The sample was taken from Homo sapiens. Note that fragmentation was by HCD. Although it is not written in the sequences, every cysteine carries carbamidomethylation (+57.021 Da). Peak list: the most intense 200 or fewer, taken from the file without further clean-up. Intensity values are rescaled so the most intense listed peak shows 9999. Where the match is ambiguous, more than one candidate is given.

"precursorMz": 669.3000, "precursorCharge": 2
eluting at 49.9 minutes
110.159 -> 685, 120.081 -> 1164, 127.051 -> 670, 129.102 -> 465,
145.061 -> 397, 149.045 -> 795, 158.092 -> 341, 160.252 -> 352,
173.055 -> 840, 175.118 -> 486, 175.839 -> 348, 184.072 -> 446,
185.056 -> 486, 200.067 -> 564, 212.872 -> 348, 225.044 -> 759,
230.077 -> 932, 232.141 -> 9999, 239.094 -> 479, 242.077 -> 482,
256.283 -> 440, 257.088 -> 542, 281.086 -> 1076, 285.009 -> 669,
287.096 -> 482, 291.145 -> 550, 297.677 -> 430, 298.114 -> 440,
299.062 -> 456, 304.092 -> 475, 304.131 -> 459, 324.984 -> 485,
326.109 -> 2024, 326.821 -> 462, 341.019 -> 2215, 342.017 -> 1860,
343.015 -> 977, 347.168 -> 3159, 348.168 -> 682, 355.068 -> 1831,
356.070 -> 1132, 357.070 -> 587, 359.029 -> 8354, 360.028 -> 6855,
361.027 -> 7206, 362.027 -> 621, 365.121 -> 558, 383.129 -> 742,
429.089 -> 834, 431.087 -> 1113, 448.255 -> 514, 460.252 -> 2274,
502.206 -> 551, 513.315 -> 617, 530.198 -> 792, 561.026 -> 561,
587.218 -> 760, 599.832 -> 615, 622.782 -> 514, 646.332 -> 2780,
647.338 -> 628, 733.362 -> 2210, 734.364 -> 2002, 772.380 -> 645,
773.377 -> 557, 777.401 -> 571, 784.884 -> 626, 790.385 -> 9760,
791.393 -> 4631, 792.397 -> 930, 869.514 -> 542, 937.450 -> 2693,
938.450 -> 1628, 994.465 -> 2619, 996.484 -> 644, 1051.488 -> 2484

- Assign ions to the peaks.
  imm(F) = 120.08, a(2) = 145.06, y(1)-NH3 = 158.09, b(2) = 173.06, y(1) = 175.12, b(3) = 230.08, y(2) = 232.14, b(4) = 287.10, b(5)-H2O = 326.11, y(3) = 347.17, y(3) iso1 = 348.17, b(6)-H2O = 383.13, y(4) = 460.25, b(7)-H2O = 530.20, b(8)-H2O = 587.22, y(5) = 646.33, y(5) iso1 = 647.34, y(6) = 733.36, y(6) iso1 = 734.36, y(7)-H2O = 772.38, y(7)-H2O iso1 = 773.38, y(7) = 790.39, y(7) iso1 = 791.39, y(7) iso2 = 792.40, y(8) = 937.45, y(8) iso1 = 938.45, y(9) = 994.47, y(10) = 1051.49

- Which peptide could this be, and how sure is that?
    DGGGGGFGSWLDGR, 0.99

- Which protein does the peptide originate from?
  Coiled-coil domain-containing protein 43 (CCDC43, Q96MW1), residues 16 to 29.